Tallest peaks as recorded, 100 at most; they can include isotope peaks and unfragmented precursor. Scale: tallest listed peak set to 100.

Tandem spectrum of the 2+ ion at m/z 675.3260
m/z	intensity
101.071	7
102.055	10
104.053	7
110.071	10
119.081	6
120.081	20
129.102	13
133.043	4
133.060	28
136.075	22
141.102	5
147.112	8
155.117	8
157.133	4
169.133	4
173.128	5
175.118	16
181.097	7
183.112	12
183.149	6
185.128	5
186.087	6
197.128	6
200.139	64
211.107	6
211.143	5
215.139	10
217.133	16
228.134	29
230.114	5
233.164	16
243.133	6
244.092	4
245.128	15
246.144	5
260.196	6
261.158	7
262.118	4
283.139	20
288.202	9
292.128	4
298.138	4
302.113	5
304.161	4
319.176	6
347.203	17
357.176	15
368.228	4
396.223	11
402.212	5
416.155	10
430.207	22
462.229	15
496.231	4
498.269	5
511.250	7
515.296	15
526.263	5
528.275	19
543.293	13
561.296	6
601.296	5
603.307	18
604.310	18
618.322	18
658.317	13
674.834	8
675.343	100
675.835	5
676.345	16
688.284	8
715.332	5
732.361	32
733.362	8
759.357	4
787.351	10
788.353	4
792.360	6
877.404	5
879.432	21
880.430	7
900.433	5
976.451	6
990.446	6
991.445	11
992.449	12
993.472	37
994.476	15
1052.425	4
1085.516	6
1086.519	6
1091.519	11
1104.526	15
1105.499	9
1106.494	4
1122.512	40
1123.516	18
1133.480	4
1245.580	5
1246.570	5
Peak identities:
E immonium	102.055
F immonium	120.081
y1	175.118
a2	200.139
b2-NH3	211.107
b2	228.134
y3	347.203
b3	357.176
y4	462.229
y5	561.296
y6-NH3	601.296
y6	618.322
y7-NH3	715.332
y7	732.361
y7 isotope	733.362
y8	879.432
y8 isotope	880.430
y9-NH3	976.451
y9	993.472
y9 isotope	994.476
y10	1122.512
y10 isotope	1123.516
Interpretation: NLENFNGVDTAR
How sure: 99%
Modified residues: none; Chemical formula: C56H88N18O21; Calculated monoisotopic mass: 1348.6371 Da; Share of listed intensity explained: 35%; Bond coverage: 9 of 11; Source protein: Nck-associated protein 1 homolog isoform X2 (LOC116294716, A0A6P8I037); Position in protein: 750-761

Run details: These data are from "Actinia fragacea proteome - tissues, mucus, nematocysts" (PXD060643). Species sampled: Actinia fragacea. Conditions of this sample: material: nematocysts; extract: SDT buffer protein extract, trypsin digest. Proteolysis: trypsin. Tandem mass spectra were obtained on Q Exactive HF.